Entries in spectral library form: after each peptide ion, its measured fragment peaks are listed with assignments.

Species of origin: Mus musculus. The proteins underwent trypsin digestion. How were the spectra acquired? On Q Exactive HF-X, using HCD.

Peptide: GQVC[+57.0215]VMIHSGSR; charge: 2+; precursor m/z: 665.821
101.071 9 [immonium Q]
102.055 6
110.072 12 [immonium H]
129.066 10
129.102 20
133.043 13 [immonium C(cam)]
136.076 6
141.066 6
147.113 5
155.082 5
169.061 24 [b2-NH3]
175.119 15 [y1]
186.088 100 [b2]
215.139 10
216.005 13
216.032 16
260.108 16 [VC[+57.0215] internal]
262.086 16
276.064 6
285.157 25 [b3]
288.203 10
303.916 14
303.959 6
319.173 8 [y3]
354.179 8
391.147 7 [C[+57.0215]VM internal]
396.193 6
404.161 9
406.206 24 [y4]
443.737 5 [y8(2+)]
445.186 7 [b4]
471.331 5
508.217 6
523.748 24 [y9(2+)]
529.293 8
537.143 11
543.262 43 [y5]
568.382 6
573.281 21 [y10(2+)]
638.324 14
648.317 6
656.351 29 [y6]
657.322 14
738.428 7
739.429 9
754.388 8
761.361 7
787.388 59 [y7]
791.365 6
795.446 6
796.447 7
816.389 5
832.381 10
844.413 6
886.462 43 [y8]
925.446 5 [b8]
960.455 6
980.540 5
1029.467 5 [y9-NH3]
1046.492 53 [y9]
1089.495 6
1145.554 27 [y10]
1204.527 12
1205.502 5
Confidence in the match: very high, 99%